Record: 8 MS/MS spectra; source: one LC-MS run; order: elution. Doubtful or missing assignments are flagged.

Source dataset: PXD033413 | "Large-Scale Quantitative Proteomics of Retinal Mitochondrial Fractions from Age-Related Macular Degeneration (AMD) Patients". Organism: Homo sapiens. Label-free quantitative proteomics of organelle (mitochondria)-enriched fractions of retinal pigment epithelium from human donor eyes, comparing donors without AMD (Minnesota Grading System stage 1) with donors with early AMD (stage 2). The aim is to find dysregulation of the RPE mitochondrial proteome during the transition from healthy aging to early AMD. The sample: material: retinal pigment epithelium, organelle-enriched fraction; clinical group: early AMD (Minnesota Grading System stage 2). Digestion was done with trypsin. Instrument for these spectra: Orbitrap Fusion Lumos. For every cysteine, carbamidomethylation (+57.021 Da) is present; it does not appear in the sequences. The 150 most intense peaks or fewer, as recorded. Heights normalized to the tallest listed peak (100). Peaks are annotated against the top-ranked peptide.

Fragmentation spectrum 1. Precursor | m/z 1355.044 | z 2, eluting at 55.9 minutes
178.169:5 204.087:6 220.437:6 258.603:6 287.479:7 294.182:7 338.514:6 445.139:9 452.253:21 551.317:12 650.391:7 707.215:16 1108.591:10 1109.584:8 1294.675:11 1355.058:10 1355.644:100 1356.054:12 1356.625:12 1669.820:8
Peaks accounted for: y2 = 294.182, y4 = 452.253, y5 = 551.317, y6 = 650.391, b6 = 707.215, y11 = 1108.591, y13 = 1294.675, precursor(2+) = 1355.058
Assignment: [+42.0106]-MDCSNGCSAECTGEGGSKEVVGTFK
P(correct): 90%
Not ruled out: n/a
Monoisotopic mass: 2708.0823 Da | Order not shown by the fragments: M1-G6, C7-T12, G13-E14, G15-E19, G22-T23, F24-K25

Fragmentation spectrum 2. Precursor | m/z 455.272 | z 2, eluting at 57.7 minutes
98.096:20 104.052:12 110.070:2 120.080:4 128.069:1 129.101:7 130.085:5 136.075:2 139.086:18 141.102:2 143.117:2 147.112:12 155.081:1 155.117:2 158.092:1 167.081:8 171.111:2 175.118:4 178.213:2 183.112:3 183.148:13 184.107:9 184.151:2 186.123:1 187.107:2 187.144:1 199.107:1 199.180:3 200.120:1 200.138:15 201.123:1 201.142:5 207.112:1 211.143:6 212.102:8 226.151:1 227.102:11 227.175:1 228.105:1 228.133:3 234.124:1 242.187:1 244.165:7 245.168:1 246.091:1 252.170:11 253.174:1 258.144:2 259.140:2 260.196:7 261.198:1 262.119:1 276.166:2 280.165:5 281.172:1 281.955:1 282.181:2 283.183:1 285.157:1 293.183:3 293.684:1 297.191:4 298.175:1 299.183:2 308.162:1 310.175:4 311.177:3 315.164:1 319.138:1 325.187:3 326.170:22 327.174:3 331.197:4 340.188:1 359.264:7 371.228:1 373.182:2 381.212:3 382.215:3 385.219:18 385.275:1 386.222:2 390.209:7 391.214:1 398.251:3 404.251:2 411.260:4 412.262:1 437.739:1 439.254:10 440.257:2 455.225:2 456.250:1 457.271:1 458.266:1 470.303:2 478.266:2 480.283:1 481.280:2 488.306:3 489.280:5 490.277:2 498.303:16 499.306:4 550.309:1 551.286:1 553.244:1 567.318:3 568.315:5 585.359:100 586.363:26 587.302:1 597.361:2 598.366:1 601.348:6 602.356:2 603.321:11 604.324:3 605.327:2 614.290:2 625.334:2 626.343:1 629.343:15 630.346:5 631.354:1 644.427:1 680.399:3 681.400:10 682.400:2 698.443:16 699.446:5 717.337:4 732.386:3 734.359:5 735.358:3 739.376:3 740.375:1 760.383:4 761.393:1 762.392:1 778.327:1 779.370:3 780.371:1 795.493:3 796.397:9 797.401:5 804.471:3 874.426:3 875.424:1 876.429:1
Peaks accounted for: y1-H2O = 129.101, y1-NH3 = 130.085, imm. Y = 136.075, y1 = 147.112, b4-NH3(2+) = 228.133, y2 = 310.175, b6(2+) = 382.215, y4 = 567.318, y5 = 680.399
Assignment: KTLEKYK
P(correct): 55%
Not ruled out: another sequence or form (prob. 45%)

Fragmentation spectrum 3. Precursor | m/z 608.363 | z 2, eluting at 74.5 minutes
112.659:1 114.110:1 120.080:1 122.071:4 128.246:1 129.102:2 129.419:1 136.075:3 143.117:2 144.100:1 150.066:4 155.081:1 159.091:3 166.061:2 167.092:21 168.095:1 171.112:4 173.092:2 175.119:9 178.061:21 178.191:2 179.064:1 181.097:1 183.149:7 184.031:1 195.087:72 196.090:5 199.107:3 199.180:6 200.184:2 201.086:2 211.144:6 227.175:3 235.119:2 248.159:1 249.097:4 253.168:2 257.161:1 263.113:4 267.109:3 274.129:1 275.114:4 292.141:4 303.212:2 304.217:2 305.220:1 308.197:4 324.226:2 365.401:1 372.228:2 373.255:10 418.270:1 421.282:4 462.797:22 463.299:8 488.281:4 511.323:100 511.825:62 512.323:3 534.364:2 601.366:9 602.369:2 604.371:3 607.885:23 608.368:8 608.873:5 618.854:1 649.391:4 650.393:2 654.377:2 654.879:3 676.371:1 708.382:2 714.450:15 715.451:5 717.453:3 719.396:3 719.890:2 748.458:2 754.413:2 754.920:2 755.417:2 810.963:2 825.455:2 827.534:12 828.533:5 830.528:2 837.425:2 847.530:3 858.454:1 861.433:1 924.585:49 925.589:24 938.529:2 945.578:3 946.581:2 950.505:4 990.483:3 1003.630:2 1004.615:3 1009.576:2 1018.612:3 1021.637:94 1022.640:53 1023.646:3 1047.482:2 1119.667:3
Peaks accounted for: a2 = 167.092, a2 13C = 168.095, y1 = 175.119, int PL-CO = 183.149, b2 = 195.087, b2 13C = 196.090, int LL-CO = 199.180, int LL-CO 13C = 200.184, int PL = 211.144, int LL = 227.175, int HP = 235.119, y2-NH3 = 257.161, b3-H2O = 274.129, b3 = 292.141, int PPL = 308.197, int PLL = 324.226, y3 = 373.255, int PPLL = 421.282, y8(2+) = 462.797, y8(2+) 13C = 463.299, y4 = 488.281, y9(2+) = 511.323, y9(2+) 13C = 511.825, y9(2+) 13C2 = 512.323, int PPLLL = 534.364, y5 = 601.366, y5 13C = 602.369, int PPLLLD = 649.391, int PPLLLD 13C = 650.393, y6 = 714.450, y6 13C = 715.451, b8-H2O = 825.455, y7 = 827.534, y7 13C = 828.533, y8 = 924.585, y8 13C = 925.589, y9-H2O = 1003.630, y9-NH3 = 1004.615, y9 = 1021.637, y9 13C = 1022.640, y9 13C2 = 1023.646
Assignment: GHPPLLLDVVR
P(correct): 99%
Not ruled out: n/a
Monoisotopic mass: 1214.7135 Da | Order not shown by the fragments: G1-H2

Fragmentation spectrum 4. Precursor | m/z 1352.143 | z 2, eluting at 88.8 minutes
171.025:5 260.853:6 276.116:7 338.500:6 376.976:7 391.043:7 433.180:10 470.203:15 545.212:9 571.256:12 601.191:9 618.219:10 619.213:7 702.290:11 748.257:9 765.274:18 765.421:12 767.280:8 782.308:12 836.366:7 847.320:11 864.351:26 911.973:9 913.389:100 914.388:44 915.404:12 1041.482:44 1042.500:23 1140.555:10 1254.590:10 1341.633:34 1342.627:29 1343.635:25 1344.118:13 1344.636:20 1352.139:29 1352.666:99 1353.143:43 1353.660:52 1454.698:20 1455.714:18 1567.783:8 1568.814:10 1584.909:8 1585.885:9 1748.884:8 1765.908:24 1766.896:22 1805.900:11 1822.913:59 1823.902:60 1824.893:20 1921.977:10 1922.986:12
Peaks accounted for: int NGNF = 433.180, y3 = 470.203, y4 = 571.256, b6-NH3 = 618.219, y5 = 702.290, b7-NH3 = 765.274, int PNMTCY = 767.280, b7 = 782.308, b8-NH3 = 864.351, y16(2+) = 911.973, y7 = 913.389, y7 13C = 914.388, y8 = 1041.482, y9 = 1140.555, y10 = 1254.590, y11 = 1341.633, y11 13C = 1342.627, y11 13C2 = 1343.635, y11 13C3 = 1344.636, precursor(2+) = 1352.139, y12 = 1454.698, y12 13C = 1455.714, y13 = 1567.783, y15-NH3 = 1748.884, y15 = 1765.908, y16-NH3 = 1805.900, y16 = 1822.913, y16 13C = 1823.902, y16 13C2 = 1824.893, y17 = 1921.977, y17 13C = 1922.986
Assignment: GYENGNFVGPTIISNVKPNMTCYK
P(correct): 99%
Not ruled out: n/a
Monoisotopic mass: 2702.2833 Da | Order not shown by the fragments: G1-F7, P10-T11, P18-N19, C22-K24

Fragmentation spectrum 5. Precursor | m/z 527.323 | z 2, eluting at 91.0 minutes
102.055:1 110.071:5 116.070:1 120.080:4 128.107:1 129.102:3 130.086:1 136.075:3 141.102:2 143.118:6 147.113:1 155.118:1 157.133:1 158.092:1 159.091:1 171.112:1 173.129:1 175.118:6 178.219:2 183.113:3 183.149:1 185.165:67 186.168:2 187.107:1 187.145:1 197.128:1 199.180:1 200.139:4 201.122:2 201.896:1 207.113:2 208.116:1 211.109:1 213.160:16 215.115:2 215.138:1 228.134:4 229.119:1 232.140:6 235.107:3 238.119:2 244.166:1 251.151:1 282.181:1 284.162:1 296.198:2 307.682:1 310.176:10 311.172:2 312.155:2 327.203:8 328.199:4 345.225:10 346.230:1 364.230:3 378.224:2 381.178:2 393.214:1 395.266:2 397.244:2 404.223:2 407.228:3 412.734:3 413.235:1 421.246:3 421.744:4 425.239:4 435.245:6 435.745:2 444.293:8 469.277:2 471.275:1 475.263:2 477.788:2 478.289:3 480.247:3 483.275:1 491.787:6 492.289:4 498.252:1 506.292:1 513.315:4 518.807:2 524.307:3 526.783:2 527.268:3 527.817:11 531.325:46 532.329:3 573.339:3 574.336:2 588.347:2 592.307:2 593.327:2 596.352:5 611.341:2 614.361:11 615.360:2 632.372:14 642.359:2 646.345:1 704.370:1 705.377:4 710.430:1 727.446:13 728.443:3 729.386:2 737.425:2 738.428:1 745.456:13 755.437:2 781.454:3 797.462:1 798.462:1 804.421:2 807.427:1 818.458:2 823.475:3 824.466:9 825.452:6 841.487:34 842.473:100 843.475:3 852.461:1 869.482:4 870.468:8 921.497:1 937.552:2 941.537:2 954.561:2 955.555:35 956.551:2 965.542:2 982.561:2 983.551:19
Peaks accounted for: imm. H = 110.071, y1-H2O = 129.102, y1-NH3 = 130.086, y1 = 147.113, a2 = 185.165, a2 13C = 186.168, b2 = 213.160, y7-NH3(2+) = 412.734, y7-NH3(2+) 13C = 413.235, y7(2+) = 421.246, y8-NH3(2+) = 469.277, y8(2+) = 477.788, y4 = 513.315, precursor-NH3(2+) = 518.807, b5-NH3 = 524.307, y7-H2O = 823.475, y7-NH3 = 824.466, y7 = 841.487, y8-NH3 = 937.552, y8 = 954.561
Assignment: VLLQSHTKK
P(correct): 90%
Not ruled out: n/a
Monoisotopic mass: 1052.6342 Da | Order not shown by the fragments: L3-S5, H6-K8

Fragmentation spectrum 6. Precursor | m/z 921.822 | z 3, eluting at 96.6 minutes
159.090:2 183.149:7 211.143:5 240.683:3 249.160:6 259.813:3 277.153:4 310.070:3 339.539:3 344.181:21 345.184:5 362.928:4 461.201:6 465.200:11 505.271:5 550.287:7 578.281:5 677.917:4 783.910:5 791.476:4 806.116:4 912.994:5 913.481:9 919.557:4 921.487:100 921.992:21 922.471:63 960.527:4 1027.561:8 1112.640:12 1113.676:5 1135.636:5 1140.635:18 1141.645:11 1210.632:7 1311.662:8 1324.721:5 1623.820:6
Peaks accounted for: b9-H2O(2+) = 505.271, y8 = 960.527, b9 = 1027.561, a10 = 1112.640, b10 = 1140.635, b10 13C = 1141.645, y10 = 1210.632, y11 = 1311.662, b12 = 1324.721, y14 = 1623.820
Assignment: SMLRPLELSLPSQTSYSENEILKK
P(correct): 90%
Not ruled out: n/a
Monoisotopic mass: 2762.4524 Da | Order not shown by the fragments: S1-S9, P11-S12, S15-Y16, S17-K24

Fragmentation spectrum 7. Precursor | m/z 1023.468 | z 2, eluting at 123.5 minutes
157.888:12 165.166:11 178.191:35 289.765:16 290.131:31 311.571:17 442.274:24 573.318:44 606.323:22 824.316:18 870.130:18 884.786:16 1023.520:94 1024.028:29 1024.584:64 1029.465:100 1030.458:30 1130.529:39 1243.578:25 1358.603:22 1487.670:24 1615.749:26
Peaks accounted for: a2 = 290.131, y4 = 442.274, y5 = 573.318, y9 = 1029.465, y10 = 1130.529, b11 = 1243.578, b12 = 1358.603, y13 = 1487.670, y15 = 1615.749
Assignment: WMLGAEDLTPEDDMPIGR
P(correct): 90%
Not ruled out: n/a
Monoisotopic mass: 2044.9234 Da | Order not shown by the fragments: W1-L3, G4-A5, E6-L8, P10-E11, P15-R18

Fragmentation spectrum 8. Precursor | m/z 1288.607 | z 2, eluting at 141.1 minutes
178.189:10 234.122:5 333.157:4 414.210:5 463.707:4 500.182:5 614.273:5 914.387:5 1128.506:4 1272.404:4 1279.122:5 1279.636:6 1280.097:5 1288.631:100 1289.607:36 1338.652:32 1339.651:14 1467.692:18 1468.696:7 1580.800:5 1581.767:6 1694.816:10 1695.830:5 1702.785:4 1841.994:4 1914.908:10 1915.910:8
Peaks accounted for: a2 = 234.122, b3 = 333.157, y9 = 1128.506, precursor-NH3(2+) = 1280.097, y11 = 1338.652, y11 13C = 1339.651, y12 = 1467.692, y12 13C = 1468.696, y13 = 1580.800, y14 = 1694.816, y14 13C = 1695.830, y16 = 1914.908, y16 13C = 1915.910
Assignment: NFADTLGYNIEPIMLYQDMTAR
P(correct): 90%
Not ruled out: n/a
Monoisotopic mass: 2575.2087 Da | Order not shown by the fragments: N1-A3, D4-L6, G7-Y8, P12-I13, M14-R22